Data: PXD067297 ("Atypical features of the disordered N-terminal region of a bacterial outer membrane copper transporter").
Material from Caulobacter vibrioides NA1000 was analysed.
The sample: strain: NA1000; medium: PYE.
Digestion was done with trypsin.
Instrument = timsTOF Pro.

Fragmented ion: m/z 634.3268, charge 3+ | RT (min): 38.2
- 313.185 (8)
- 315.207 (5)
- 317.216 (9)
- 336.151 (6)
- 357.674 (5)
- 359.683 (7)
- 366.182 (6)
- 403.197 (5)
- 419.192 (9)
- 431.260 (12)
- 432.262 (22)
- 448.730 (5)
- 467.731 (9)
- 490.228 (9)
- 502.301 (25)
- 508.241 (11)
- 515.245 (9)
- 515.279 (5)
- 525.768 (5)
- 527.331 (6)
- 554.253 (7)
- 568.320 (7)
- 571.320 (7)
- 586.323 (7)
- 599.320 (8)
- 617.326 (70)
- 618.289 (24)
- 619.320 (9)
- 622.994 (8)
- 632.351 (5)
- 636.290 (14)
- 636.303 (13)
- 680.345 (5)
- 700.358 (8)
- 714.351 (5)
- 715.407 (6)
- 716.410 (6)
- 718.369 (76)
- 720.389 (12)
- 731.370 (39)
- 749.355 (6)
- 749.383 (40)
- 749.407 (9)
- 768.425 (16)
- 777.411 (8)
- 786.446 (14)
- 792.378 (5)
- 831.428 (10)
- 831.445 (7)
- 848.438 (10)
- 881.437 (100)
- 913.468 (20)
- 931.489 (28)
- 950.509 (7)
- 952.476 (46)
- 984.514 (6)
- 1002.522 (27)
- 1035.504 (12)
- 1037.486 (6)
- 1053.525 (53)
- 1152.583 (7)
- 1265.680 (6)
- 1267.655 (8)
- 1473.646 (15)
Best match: AYTTAQLVTAYTN(deam)ANLGK
Conf.: near certain, 99%
Mods: deamidation on N13; Molecular formula: C84H133N21O29; Monoisotopic mass: 1899.9578 Da; Precursor mass error: +0.4 ppm; Share of listed intensity explained: 68%; Bond coverage: 12 of 17; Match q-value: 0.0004; Precursor neutral mass: 1899.959 Da
Identified fragments: 881.437 [y(8)]; 718.369 [y(7)]; 617.326 [y(6)]; 1053.525 [y(10)]; 952.476 [y(9)]; 749.383 [b(7)]; 731.370 [b(7)-H2O]; 931.489 [b(9)-H2O]; 1002.522 [b(10)-H2O]; 502.301 [y(5)]; 618.289 [b(6)-H2O]; 636.303 [b(6)]; 1035.504 [y(10)-H2O]; 431.260 [y(4)]; 508.241 [b(5)]; 831.428 [b(8)-NH3]; 848.438 [b(8)]; 317.216 [y(3)]; 467.731 [y(9)-H2O++]; 490.228 [b(5)-H2O]; 419.192 [b(4)-H2O]; 313.185 [int AQL]; 700.358 [y(7)-H2O]; 1152.583 [y(11)]; 336.151 [b(3)]; 1265.680 [y(12)]